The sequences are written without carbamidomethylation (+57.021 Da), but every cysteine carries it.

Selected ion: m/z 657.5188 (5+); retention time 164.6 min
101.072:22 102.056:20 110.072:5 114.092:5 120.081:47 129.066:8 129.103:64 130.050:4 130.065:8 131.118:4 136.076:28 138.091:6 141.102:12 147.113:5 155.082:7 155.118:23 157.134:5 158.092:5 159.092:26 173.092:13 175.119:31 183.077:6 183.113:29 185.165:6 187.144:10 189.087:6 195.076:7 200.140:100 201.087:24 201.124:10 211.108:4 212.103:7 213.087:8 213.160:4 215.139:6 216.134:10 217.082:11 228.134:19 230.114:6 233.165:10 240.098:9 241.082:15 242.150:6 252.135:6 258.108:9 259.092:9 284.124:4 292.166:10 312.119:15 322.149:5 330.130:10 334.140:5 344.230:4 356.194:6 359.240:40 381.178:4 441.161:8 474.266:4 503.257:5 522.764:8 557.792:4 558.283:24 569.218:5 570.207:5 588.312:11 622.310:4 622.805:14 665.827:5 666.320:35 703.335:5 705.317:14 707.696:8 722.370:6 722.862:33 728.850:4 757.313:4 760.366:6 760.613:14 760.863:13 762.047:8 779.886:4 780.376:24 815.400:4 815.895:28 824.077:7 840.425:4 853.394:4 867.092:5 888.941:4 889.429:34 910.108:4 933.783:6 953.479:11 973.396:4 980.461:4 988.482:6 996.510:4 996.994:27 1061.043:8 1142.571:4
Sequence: NLQEAEEWYKSKFADLSEAANRN(+0.98)NDALR
Reliability: 80%
Close rivals: NLQEAEEWYKSKFADLSEAANRNN(+0.98)DALR (confidence 10%); NLQEAEEWYKSKFADLSEAAN(+0.98)RNNDALR (confidence 10%)
Same sequence; the site is what is uncertain.
Source protein: Vimentin (VIM, P08670)
Residues: 283-310
Precursor neutral mass: 3282.558 Da
Assigned peaks, assuming the first:
immonium Q 101.072
immonium E 102.056
immonium F 120.081
immonium Y 136.076
y1-NH3 158.092
immonium W 159.092
EA-CO internal 173.092
y1 175.119
EA-H2O internal 183.077
LS-H2O internal 183.113
SE-CO internal 189.087
a2 200.140
EA internal 201.087
LS internal 201.124
b2-NH3 211.108
KS internal 216.134
SE internal 217.082
b2 228.134
QE-CO internal 230.114
QE-H2O internal 240.098
EE-H2O internal 241.082
LQ internal 242.150
QE internal 258.108
EE internal 259.092
YK internal 292.166
EAE-H2O internal 312.119
EAE internal 330.130
FAD internal 334.140
KSK internal 344.230
b3 356.194
y3 359.240
y4 474.266
y9++ 522.764
y10++ 558.283
y5 588.312
y11++ 622.805
y12++ 666.320
y6 703.335
y19+++ 707.696
y13++ 722.862
y20+++ 762.047
y14++ 780.376
y15++ 815.895
y21+++ 824.077
y22+++ 867.092
y16++ 889.429
y23+++ 910.108
y24+++ 933.783
y17++ 953.479
y18-NH3++ 988.482
y18++ 996.994
y19++ 1061.043
y20++ 1142.571

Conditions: Sampled organism(s): Homo sapiens. Sample details: material: peripheral blood mononuclear cells; treatment: inflammatory stimulation plus dexamethasone; extract: nuclear proteins; method: Q Exactive LC-MS/MS. The peptides result from digestion with trypsin. Fragmentation method: HCD.